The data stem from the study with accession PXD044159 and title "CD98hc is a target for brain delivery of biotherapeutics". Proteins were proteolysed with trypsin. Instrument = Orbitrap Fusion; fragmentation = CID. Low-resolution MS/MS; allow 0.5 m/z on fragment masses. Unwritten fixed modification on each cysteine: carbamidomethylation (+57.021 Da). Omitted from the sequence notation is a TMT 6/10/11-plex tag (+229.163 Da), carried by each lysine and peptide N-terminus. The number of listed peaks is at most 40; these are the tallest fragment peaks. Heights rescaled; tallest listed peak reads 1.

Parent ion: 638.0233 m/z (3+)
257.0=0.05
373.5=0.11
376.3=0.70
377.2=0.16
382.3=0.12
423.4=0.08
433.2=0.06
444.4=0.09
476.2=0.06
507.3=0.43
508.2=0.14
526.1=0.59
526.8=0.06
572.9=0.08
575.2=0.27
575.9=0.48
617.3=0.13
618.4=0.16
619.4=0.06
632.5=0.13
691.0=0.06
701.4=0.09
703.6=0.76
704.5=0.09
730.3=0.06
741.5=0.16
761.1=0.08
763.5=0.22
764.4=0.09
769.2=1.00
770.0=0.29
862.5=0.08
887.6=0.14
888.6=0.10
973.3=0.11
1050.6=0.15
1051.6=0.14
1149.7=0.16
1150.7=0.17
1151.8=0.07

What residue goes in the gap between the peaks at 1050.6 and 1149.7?
Delta = 99.1; match: valine (V) (residue mass 99.1).

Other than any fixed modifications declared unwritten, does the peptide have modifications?
No, none to report.

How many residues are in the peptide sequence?
11 residues.

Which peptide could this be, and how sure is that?
1. FVPQWYVQQMK, probability 99%

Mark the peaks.
376.3 y1, 507.3 y2, 763.5 y4, 382.3 y4²⁺, 862.5 y5, 476.2 b2, 701.4 b4, 887.6 b5, 444.4 b5²⁺, 1050.6 b6, 526.1 b6²⁺, 1149.7 b7, 575.2 b7²⁺, 703.6 b9²⁺, 769.2 b10²⁺, 617.3 y3-H2O, 618.4 y3-NH3, 508.2 y2 iso1, 619.4 y3-NH3 iso1, 764.4 y4 iso1, 888.6 b5 iso1

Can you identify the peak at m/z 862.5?
m/z 862.5 is assigned as y5, that is, the last 5 residues (VQQMK), charge 1+.

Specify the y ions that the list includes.
y1, y2, y4 and y5.

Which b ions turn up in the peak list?
b2, b4, b5, b6, b7, b9 and b10.